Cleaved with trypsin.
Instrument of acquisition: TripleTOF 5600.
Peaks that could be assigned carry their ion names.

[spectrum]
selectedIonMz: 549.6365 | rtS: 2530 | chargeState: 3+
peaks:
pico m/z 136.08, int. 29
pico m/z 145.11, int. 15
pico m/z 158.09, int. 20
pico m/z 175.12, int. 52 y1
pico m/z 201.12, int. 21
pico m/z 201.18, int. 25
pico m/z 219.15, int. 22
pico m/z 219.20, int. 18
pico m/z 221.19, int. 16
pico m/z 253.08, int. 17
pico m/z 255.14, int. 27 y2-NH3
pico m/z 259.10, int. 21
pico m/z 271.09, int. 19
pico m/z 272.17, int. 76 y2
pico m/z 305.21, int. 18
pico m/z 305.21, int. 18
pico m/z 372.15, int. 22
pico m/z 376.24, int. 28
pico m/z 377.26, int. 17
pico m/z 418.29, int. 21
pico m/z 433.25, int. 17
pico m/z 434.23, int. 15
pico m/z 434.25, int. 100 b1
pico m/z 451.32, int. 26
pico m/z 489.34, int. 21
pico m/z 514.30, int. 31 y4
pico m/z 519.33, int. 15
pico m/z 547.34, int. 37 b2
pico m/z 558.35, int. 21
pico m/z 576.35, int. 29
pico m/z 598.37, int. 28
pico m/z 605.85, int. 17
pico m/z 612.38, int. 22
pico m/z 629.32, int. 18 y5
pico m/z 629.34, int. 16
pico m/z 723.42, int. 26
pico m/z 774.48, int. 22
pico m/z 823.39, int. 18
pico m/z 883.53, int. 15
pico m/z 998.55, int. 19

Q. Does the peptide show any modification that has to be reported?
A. Yes. To report: an iTRAQ 8-plex tag on the N-terminus.

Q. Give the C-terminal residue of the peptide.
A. Residue: arginine (R).

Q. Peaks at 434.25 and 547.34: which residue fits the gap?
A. Here the gap is 113.09, a match for leucine or isoleucine (L/I) with its residue mass of 113.08.

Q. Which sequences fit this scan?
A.
1. [+304.2054]-EIIGGMLDIEPR - confident

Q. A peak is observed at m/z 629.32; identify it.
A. Peak at m/z 629.32, assigned y5: the last 5 residues (DIEPR), charge 1+.

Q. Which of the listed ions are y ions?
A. y1, y2, y4 and y5.

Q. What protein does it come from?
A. CWF19 like cell cycle control factor 2 (CWF19L2, A0ABI7XVS3), residues 890 to 901.

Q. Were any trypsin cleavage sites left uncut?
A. No missed sites.